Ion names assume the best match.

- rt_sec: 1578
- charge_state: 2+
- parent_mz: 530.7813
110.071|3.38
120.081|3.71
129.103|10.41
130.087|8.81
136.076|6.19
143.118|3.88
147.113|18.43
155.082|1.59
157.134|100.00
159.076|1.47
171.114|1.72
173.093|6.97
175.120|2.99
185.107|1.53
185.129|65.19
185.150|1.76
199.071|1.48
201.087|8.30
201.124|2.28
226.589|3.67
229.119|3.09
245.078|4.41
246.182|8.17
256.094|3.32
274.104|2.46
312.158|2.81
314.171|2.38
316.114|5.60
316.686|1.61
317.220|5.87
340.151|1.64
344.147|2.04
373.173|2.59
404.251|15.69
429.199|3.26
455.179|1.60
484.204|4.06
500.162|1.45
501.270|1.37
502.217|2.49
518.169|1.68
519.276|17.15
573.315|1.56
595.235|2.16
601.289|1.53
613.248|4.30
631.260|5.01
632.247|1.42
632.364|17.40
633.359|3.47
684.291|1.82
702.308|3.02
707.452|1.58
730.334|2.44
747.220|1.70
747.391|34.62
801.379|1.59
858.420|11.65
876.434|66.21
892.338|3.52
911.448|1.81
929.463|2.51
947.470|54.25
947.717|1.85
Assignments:
- y1 +K, 147.113
- y2 +V, 246.182
- y3 +A, 317.220
- y4 +S, 404.251
- y5 +D, 519.276
- y6 +I, 632.364
- y6 2+, 316.686
- y7 +D, 747.391
- y8 +E, 876.434
- y9 +A, 947.470
- b2 +LA, 185.129
- b3 +E, 314.171
- b4 +D, 429.199
- y1-H2O, 129.103
- y1-NH3, 130.087
- y5-H2O, 501.270
- y8-H2O, 858.420
- y9-H2O, 929.463
- a2, 157.134
- int AV-CO, 143.118
- int SA, 159.076
- int AV, 171.114
- int AE-CO, 173.093
- int AE, 201.087
- int DI-CO, 201.124
- int DI, 229.119
- int ED, 245.078
- int DSA-H2O, 256.094
- int DSA, 274.104
- int AED, 316.114
- int DID, 344.147
- int DSAV, 373.173
Proposed peptide: LAEDIDSAVK, high
PTMs: none; Monoisotopic mass: 1059.5448 Da; Error: +3.1 ppm; Matched intensity: 86%; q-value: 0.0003; Neutral mass: 1059.548 Da; Residues whose order the peaks leave open: none

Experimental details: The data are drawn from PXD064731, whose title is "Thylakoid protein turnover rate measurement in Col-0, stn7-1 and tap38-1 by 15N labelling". The material is from Arabidopsis thaliana. Recorded for this sample: strain: Col-0; genotype: wild type; treatment: 15N metabolic labelling. Digestion was done with trypsin. Recorded with HCD fragmentation (instrument: Orbitrap Exploris 240).